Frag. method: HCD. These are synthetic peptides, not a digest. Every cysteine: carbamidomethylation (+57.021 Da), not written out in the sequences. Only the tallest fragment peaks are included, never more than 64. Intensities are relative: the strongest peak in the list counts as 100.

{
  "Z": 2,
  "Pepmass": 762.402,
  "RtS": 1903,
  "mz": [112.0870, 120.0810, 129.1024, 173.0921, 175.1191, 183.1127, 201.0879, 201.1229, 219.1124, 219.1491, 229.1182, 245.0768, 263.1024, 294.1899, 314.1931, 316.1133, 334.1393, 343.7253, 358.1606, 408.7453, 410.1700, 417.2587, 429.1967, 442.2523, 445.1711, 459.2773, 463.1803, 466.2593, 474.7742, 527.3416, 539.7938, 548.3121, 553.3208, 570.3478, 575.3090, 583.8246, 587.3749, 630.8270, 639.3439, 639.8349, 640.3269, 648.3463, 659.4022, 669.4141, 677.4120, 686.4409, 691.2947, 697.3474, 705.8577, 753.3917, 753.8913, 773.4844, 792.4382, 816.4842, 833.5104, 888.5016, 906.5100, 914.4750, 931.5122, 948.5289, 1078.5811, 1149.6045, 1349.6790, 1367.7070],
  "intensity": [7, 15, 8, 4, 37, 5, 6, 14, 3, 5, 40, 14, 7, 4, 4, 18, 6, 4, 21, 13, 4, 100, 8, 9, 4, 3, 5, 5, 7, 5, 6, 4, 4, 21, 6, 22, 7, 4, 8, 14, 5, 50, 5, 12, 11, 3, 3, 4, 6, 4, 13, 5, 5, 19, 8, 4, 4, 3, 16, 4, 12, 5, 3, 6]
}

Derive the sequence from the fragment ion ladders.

With m/z 762.402 and charge 2+, the precursor has a neutral mass of 1522.789 Da.

Series: y; read from: C-terminus; start: water plus a proton (19.018):
y1 175.1191: +156.1013 = R
y3 459.2773: +284.1582 = possibly Q + R
y4 587.3749: +128.0976 = K
y5 686.4409: +99.0660 = V
y6 833.5104: +147.0695 = F
y7 948.5289: +115.0185 = D
Intact peptide (MH+) less the final y ion: 575.27 = a gap, not read here

b ladder from the N-terminus, baseline proton = 1.007:
b2 229.1182: +228.1109 = possibly D + L/I, or E + V, or M + P
b3 358.1606: +129.0424 = E
b4 429.1967: +71.0361 = A
b6 691.2947: +262.0980 = possibly D + F, or M + M
b 1349.6790: +658.3843 = a gap, not read here
Last b ion to MH+ minus water: 156.11 = R

From b 429.1967, y 948.5289 and the neutral mass: 147.08 = F

That gives <gap 228.1109>EAFDFVK<gap 284.1582>R; these steps do not settle the rest.

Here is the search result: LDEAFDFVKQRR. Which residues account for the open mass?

- LD: calculated 228.111, observed 228.1109
- QR: calculated 284.160, observed 284.1582
The whole peptide comes to 1522.789 Da, against 1522.789 measured.

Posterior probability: 0.99
Annotation: 417.2587 = y6++, 648.3463 = y10++, 229.1182 = b2, 175.1191 = y1, 583.8246 = y9++, 358.1606 = b3, 570.3478 = y4-NH3, 816.4842 = y6-NH3, 316.1133 = int DEA, 931.5122 = y7-NH3, 120.0810 = imm. F, 201.1229 = a2, 245.0768 = int DE, 639.8349 = y10-NH3++, 408.7453 = y6-NH3++, 753.8913 = parent-NH3++, 669.4141 = y5-NH3, 1078.5811 = y8-NH3, 442.2523 = y3-NH3, 639.3439 = y10-H2O++, 833.5104 = y6, 429.1967 = b4, 474.7742 = y7++, 263.1024 = int FD, 112.0870 = imm. R-NH3, 587.3749 = y4, 201.0879 = int EA, 334.1393 = int AFD, 539.7938 = y8-NH3++, 705.8577 = y11++, 575.3090 = y9-NH3++, 1149.6045 = y9-NH3, 466.2593 = y7-NH3++, 463.1803 = int DEAF, 548.3121 = y8++, 697.3474 = y11-NH3++, 410.1700 = int FDF, 314.1931 = y2-NH3, 173.0921 = int EA-CO, 753.3917 = parent-H2O++, 948.5289 = y7, 219.1124 = int AF, 686.4409 = y5, 459.2773 = y3, 691.2947 = b6, 1349.6790 = b11